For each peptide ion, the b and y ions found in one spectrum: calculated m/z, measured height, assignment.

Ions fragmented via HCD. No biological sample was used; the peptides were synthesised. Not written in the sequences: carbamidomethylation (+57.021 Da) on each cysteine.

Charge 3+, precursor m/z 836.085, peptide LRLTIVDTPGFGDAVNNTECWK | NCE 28
147.113[204] y1;
270.192[82] b2;
333.192[162] y2;
456.779[83] b8^2;
476.203[57] y7^2;
484.324[78] b4;
493.223[220] y3;
597.408[223] b5;
607.351[68] b11^2;
622.265[139] y4;
635.861[72] b12^2;
693.375[218] b13^2;
696.477[335] b6;
723.313[151] y5;
728.893[213] b14^2;
797.851[760] y14^2;
811.504[562] b7;
837.356[390] y6;
912.551[977] b8;
951.399[999] y7;
1050.467[363] y8;
1066.625[191] b10;
1121.504[210] y9;
1213.694[163] b11;
1236.531[127] y10;
1293.553[307] y11;
1456.779[99] b14;
1497.643[79] y13

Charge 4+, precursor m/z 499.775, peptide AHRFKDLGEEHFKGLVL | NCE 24
132.102[396] y1;
209.103[21] b2;
231.170[66] y2;
320.688[72] b5^2;
378.201[53] b6^2;
407.253[18] y7^2;
434.743[82] b7^2;
440.886[90] b11^3;
463.254[26] b8^2;
471.774[72] y8^2;
489.909[14] b12^3;
495.608[10] y13^3;
512.273[7] b4;
527.775[132] b9^2;
529.371[19] y5;
532.607[25] b13^3;
551.615[50] b14^3;
564.806[23] y10^2;
589.309[436] b15^3;
592.296[80] b10^2;
596.665[38] y15^3;
621.348[28] y11^2;
622.332[999] b16^3;
640.368[11] b5;
642.351[44] y16^3;
660.826[45] b11^2;
676.439[43] y6;
678.862[36] y12^2;
734.360[33] b12^2;
755.395[19] b6;
798.408[32] b13^2;
826.918[16] b14^2;
883.460[49] b15^2

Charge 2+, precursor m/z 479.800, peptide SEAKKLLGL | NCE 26
132.102[108] y1;
189.123[341] y2;
217.082[714] b2;
288.119[110] b3;
302.207[83] y3;
329.200[8] b6^2;
336.244[16] y6^2;
371.763[999] y7^2;
385.742[154] b7^2;
414.253[91] b8^2;
415.292[21] y4;
416.214[26] b4;
436.284[133] y8^2;
543.386[233] y5;
544.309[54] b5;
657.393[184] b6;
671.481[259] y6;
742.519[810] y7;
770.477[307] b7;
827.499[58] b8;
871.561[19] y8

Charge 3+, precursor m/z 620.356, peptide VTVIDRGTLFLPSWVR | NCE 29
175.119[42] y1;
201.123[169] b2;
274.187[11] y2;
300.192[10] b3;
322.679[306] y5^2;
379.221[36] y6^2;
421.740[14] b8^2;
460.267[45] y3;
478.282[26] b9^2;
547.299[94] y4;
551.816[26] b10^2;
608.358[13] b11^2;
644.352[999] y5;
666.383[45] y11^2;
684.404[6] b6;
723.896[75] y12^2;
741.425[8] b7;
757.436[107] y6;
780.438[298] y13^2;
829.972[696] y14^2;
842.473[59] b8;
880.496[268] y15^2;
904.504[74] y7;
955.557[190] b9;
1017.588[14] y8;
1102.625[243] b10;
1215.710[80] b11

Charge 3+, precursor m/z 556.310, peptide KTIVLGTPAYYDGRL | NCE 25
132.102[23] y1;
230.150[7] b2;
278.197[2] b5^2;
288.203[3] y2;
306.708[7] b6^2;
312.161[104] y5^2;
343.234[25] b3;
345.224[136] y3;
357.231[50] b7^2;
393.693[157] y6^2;
405.758[39] b8^2;
441.276[46] b9^2;
442.302[55] b4;
460.251[306] y4;
477.738[999] y8^2;
522.808[20] b10^2;
528.261[25] y9^2;
555.386[71] b5;
612.408[84] b6;
613.314[7] y11^2;
623.315[469] y5;
713.456[329] b7;
768.414[9] b14^2;
786.378[293] y6;
857.415[97] y7;
881.545[196] b9;
954.468[94] y8;
1044.609[48] b10;
1112.537[4] y10

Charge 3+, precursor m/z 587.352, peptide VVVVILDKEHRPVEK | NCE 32
147.113[39] y1;
199.144[637] b2;
276.155[26] y2;
298.213[155] b3;
375.224[5] y3;
383.222[27] y6^2;
397.281[25] b4;
447.743[8] y7^2;
472.277[84] y4;
510.365[10] b5;
511.791[101] y8^2;
569.304[109] y9^2;
625.846[259] y10^2;
628.378[51] y5;
644.890[8] b11^2;
682.388[495] y11^2;
731.922[555] y12^2;
765.437[112] y6;
781.457[999] y13^2;
807.472[14] b14^2;
830.991[121] y14^2;
894.479[71] y7;
995.614[6] b9;
1022.574[53] y8;
1137.601[61] y9;
1250.685[44] y10;
1363.769[19] y11